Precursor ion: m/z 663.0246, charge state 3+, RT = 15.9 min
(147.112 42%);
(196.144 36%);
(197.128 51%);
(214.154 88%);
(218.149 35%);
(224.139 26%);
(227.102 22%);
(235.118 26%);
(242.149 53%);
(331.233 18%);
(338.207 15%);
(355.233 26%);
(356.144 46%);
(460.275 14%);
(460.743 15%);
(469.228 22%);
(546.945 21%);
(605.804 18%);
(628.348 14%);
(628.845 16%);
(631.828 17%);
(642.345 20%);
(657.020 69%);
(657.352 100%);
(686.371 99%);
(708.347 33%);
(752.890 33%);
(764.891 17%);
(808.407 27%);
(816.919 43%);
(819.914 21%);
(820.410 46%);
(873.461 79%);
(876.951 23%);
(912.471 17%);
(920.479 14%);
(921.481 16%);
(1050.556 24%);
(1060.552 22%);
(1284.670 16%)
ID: QLLQELGREPHPEEIAK
Probability correct: 0.99
Mods: none; Molecular formula: C87H143N25O28; Share of listed intensity explained: 83%; Bonds covered: 10 of 16; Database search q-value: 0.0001; Neutral mass: 1986.052 Da; Stretches of unproven order: Q1-L2, E5-L6, G7-E9, P10-H11, P12-E13
Interpreted peaks: {"precursor-NH3+++": 657.35, "y6": 686.37, "a2": 214.15, "y15++": 873.46, "precursor-H2O+++": 657.02, "b2": 242.15, "int. PEE": 356.14, "b14-NH3++": 820.41, "y14++": 816.92, "y1": 147.11, "y2": 218.15, "y13++": 752.89, "y14-NH3++": 808.41, "b2-H2O": 224.14, "int. PH": 235.12, "b3": 355.23, "b9-NH3": 1050.56, "b15-NH3++": 876.95, "int. PEEI": 469.23, "int. EP": 227.10, "b14-H2O++": 819.91, "b11-H2O++": 642.35, "y3": 331.23, "y11++": 631.83, "b16-NH3++": 912.47, "b11-NH3": 1284.67, "y16-NH3++": 921.48, "b3-NH3": 338.21, "y8++": 460.74, "y4": 460.28, "y8": 920.48}

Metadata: Cells separated from substrate by centrifugation, bead-beating lysis, SDS-PAGE with each lane cut into 16 slices, in-gel trypsin digestion, C18 desalting; nanoLC-MS/MS on Q Exactive, 90 min gradient, data-dependent top-10, label-free quantification. The sample: organism: SEM1b microbial consortium (Ruminiclostridium thermocellum, Coprothermobacter proteolyticus, Methanothermobacter thermautotrophicus and others); material: cells from culture; medium: spruce cellulose medium; time: 18 h. Protein digestion was performed with trypsin. Setup: Q Exactive, HCD.